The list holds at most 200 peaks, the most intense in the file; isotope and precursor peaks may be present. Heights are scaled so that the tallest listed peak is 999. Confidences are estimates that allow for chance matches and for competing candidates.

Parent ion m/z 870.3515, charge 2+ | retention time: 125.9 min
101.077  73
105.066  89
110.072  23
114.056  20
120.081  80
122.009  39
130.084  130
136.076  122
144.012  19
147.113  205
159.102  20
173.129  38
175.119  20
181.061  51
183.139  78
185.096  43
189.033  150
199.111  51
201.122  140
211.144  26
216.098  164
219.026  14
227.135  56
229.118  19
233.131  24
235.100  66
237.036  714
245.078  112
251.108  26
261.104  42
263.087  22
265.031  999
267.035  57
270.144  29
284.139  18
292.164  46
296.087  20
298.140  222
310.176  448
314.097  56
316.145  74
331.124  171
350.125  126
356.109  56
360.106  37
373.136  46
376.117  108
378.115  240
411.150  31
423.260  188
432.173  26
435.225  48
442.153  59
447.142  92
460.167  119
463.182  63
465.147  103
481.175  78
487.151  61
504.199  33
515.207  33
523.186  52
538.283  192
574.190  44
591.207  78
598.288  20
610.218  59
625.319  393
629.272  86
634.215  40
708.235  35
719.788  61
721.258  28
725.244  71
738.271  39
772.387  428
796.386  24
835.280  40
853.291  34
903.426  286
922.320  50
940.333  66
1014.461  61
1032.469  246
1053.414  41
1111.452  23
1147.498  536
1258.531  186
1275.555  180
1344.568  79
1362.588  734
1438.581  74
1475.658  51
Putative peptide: DC(mmts)ISQDEMFSDIYK
How sure: high, 99%
Calculated mass: 1738.6888 Da
Measured neutral mass: 1738.688 Da
Order not fixed by the main ion series: D1-C2
Peaks accounted for: 147.113 y1+ | 310.176 y2+ | 423.260 y3+ | 538.283 y4+ | 625.319 y5+ | 772.387 y6+ | 903.426 y7+ | 1032.469 y8+ | 1147.498 y9+ | 1275.555 y10+ | 1362.588 y11+ | 265.031 b2+ | 378.115 b3+ | 465.147 b4+ | 708.235 b6+ | 130.084 y1-NH3+ | 292.164 y2-H2O+ | 1014.461 y8-H2O+ | 1258.531 y10-NH3+ | 629.272 y10-H2O++ | 1344.568 y11-H2O+ | 360.106 b3-H2O+ | 237.036 a2+ | 173.129 IS-CO internal | 201.122 IS internal | 216.098 SQ internal | 229.118 DI internal | 245.078 DE internal | 263.087 C(mmts)I internal | 331.124 SQD internal | 373.136 QDE internal | 376.117 DEM internal | 460.167 SQDE internal | 481.175 MFSD internal | 523.186 DEMF internal | 120.081 imm. F | 136.076 imm. Y

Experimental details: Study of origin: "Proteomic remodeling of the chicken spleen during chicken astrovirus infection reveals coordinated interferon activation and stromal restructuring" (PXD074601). Derived from Gallus gallus. Experimental condition: strain: specific-pathogen-free White Leghorn; material: spleen; time: 4 days post-infection. Proteolysis was carried out with trypsin. Mass spectrometer used: Q Exactive.